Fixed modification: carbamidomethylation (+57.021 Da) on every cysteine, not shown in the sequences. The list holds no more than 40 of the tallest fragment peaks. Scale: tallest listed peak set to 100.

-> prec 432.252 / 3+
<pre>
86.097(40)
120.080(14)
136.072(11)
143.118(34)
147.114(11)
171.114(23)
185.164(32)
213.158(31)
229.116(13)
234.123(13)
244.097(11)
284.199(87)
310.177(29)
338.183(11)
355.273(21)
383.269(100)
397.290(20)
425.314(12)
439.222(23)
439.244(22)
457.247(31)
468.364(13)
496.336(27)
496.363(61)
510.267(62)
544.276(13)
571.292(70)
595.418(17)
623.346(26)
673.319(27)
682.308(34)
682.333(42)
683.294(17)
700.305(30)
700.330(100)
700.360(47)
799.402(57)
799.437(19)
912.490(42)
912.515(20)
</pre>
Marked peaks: 147.114 -> y1 +K; 310.177 -> y2 +Y; 457.247 -> y3 +F; 571.292 -> y4 +N; 700.330 -> y5 +E; 799.402 -> y6 +V; 912.490 -> y7 +L; 171.114 -> b2 +AV; 284.199 -> b3 +I; 383.269 -> b4 +V; 595.418 -> b6 +LV; 682.333 -> y5-H2O; 143.118 -> a2; 355.273 -> a4; 425.314 -> internal VIVL; 86.097 -> immonium L/I; 120.080 -> immonium F
Suggested sequence: AVIVLVENFYK (prob. 99%)
Mods: none
Calculated monoisotopic mass: 1293.7333 Da
Bond coverage: 9 of 10
Protein: Protein S100-A16 (S100A16, Q96FQ6)
Location: 11-21
Taxon: Homo sapiens
Observed mass: 1293.734 Da
Residues the ladder does not order: A1-V2

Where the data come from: The sample originates from Homo sapiens. Deep one-shot shotgun proteome profiling of an adult human dermal fibroblast cell line using a two-meter monolithic silica C18 capillary column without prefractionation. Triplicate measurements were merged to build a customised protein database for a project on iPS cells. Protein cleavage by trypsin. The data come from TripleTOF 5600.